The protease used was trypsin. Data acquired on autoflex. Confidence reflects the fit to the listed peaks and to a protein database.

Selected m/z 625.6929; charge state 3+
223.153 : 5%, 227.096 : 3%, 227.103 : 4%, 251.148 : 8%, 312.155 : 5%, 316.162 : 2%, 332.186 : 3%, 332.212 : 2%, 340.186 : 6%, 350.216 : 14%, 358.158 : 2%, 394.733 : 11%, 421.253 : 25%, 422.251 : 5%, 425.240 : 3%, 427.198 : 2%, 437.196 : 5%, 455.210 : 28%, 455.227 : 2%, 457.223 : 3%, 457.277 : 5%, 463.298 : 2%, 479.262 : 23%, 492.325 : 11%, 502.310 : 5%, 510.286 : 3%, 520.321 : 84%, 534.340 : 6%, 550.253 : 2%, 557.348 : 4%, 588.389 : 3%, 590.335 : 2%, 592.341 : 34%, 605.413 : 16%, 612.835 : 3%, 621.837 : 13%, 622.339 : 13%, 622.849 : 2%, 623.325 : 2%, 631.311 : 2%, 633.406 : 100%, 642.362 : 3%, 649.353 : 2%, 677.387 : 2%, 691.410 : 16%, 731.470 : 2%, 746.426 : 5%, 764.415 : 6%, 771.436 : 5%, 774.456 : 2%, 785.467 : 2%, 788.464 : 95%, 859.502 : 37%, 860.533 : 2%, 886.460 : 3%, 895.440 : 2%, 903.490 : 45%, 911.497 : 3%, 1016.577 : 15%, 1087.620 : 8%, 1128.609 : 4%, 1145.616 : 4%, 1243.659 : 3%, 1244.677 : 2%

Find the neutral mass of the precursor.
1874.057 Da, obtained as 3 × (m/z − 1.00728).

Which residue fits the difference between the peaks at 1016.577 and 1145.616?
A residue mass of 129.043, that of glutamate (E), matches the observed gap of 129.039.

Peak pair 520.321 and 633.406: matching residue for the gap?
A difference of 113.085 is observed; it matches leucine or isoleucine (L/I), residue mass 113.084.

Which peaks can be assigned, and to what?
a2 (223.153) | internal-PE (227.103) | b2 (251.148) | internal-DPV (312.155) | y3 (332.186) | b3-H2O (332.212) | internal-LPE (340.186) | b3 (350.216) | internal-EID (358.158) | y7++ (394.733) | b4 (421.253) | internal-IDPV (425.240) | internal-PEID (455.210) | internal-PVLF (457.277) | y4 (479.262) | a5 (492.325) | b5-H2O (502.310) | b5 (520.321) | y5 (592.341) | a6 (605.413) | y11-H2O++ (612.835) | y11++ (621.837) | y11++ isotope (622.339) | b6 (633.406) | b12++ (642.362) | y6 (691.410) | y7-NH3 (771.436) | y7 (788.464) | b8 (859.502) | y8-NH3 (886.460) | y8 (903.490) | y9 (1016.577) | b10 (1087.620) | y10 (1145.616)

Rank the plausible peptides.
HIVAVLPEIDPVLFQGK
Posterior probability: 99%